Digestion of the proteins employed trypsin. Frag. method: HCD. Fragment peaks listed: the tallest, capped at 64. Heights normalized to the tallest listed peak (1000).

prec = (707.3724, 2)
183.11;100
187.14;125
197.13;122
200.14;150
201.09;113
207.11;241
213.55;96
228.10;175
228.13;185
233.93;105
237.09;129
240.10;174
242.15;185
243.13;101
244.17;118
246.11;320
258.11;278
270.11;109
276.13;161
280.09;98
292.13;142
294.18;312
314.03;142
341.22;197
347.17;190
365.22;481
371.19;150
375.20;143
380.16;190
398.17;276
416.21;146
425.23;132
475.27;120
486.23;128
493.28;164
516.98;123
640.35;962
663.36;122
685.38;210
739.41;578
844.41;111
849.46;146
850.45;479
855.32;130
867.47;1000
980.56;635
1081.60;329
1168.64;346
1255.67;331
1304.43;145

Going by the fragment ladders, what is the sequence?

Precursor record: m/z 707.3724 | charge 2+ | neutral mass 1412.730 Da.

y ladder from the C-terminus, baseline water + proton = 19.018:
y2 294.18: +275.16 = a mass that would fit F + K
y3 365.22: +71.04 = A
y4 493.28: +128.06 = Q
y5 640.35: +147.07 = F
y6 739.41: +99.06 = V
y7 867.47: +128.06 = Q
y8 980.56: +113.09 = L/I
y9 1081.60: +101.04 = T
y10 1168.64: +87.04 = S
y11 1255.67: +87.03 = S
What remains between the final y ion and the whole peptide (MH+)? 158.07 = a mass that would fit A + S, or G + T

The steps fix [158.07 Da]SSTLQVFQA[275.16 Da], where a mass stands for residues that they leave open. Read L as L or I.

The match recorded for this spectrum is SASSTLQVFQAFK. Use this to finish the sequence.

Gap 158.07 -> SA (158.069)
Gap 275.16 -> FK (275.163)
Peptide mass: 1412.730 Da (calculated).

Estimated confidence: very strong, 99%
Fragment annotation:
int(QV-CO) 200.14
b3-H2O 228.10
int(QV) 228.13
int(LQ) 242.15
b3 246.11
int(FQ) 276.13
y2 294.18
int(LQV) 341.22
int(FQA) 347.17
y3 365.22
int(QVF) 375.20
y4-H2O 475.27
y4 493.28
y5 640.35
y6 739.41
y7-NH3 850.45
y7 867.47
y8 980.56
y9 1081.60
y10 1168.64
y11 1255.67